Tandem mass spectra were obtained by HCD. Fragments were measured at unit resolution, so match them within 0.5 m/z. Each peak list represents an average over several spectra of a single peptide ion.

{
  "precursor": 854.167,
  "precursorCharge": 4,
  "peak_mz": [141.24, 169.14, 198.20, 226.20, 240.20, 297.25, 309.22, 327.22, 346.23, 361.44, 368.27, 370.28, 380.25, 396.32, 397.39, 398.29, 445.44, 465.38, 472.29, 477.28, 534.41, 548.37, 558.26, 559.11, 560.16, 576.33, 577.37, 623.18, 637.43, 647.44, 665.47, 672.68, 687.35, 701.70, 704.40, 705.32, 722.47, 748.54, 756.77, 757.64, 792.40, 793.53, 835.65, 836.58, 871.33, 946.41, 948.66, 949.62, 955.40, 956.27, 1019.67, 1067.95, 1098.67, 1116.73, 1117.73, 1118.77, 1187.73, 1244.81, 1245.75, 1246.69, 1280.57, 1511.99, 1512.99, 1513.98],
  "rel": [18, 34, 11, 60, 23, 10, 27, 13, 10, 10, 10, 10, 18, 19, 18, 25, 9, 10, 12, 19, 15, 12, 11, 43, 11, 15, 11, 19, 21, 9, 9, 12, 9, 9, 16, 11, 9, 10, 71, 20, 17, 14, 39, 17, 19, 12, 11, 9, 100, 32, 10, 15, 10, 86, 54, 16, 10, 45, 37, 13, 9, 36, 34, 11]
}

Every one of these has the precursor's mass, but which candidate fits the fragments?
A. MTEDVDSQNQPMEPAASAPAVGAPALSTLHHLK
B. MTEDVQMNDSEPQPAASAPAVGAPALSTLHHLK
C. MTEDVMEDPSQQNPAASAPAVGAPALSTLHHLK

Candidate B.

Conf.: confident
Annotation: 397.39 -> y3+, 477.28 -> b4+, 534.41 -> y4+, 548.37 -> a5+, 558.26 -> b5-H2O+, 559.11 -> y10++, 576.33 -> b5+, 623.18 -> y12++, 637.43 -> y20+++, 647.44 -> y5+, 672.68 -> y13++, 687.35 -> b6-NH3+, 704.40 -> b6+, 748.54 -> y6+, 756.77 -> y15++, 792.40 -> y16++, 835.65 -> y7+ or y17++, 871.33 -> y18++, 948.66 -> y8+, 955.40 -> y20++, 1019.67 -> y9+, 1067.95 -> y22++, 1098.67 -> y10-H2O+, 1116.73 -> y10+, 1117.73 -> y10+ M+1, 1187.73 -> y11+, 1244.81 -> y12+, 1245.75 -> y12+ M+1, 1280.57 -> b11+, 1511.99 -> y15+, 1512.99 -> y15+ M+1